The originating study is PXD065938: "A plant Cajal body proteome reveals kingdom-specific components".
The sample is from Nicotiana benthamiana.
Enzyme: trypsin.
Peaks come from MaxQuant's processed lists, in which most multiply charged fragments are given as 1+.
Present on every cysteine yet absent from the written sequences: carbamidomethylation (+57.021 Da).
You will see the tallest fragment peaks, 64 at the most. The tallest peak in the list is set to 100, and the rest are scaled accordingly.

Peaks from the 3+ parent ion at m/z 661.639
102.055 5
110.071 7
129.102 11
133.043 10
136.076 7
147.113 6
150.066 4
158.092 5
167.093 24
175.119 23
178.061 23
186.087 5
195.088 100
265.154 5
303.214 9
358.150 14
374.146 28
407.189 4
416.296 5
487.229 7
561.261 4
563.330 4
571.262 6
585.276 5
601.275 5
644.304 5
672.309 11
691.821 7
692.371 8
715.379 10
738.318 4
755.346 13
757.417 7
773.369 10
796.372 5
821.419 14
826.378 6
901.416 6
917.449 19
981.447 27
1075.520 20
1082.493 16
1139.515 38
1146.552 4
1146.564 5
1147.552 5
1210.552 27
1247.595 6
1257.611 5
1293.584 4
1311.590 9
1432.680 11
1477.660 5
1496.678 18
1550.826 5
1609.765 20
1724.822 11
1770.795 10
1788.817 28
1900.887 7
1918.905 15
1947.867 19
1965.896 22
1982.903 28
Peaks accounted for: nothing assigned
Peptide matches: none found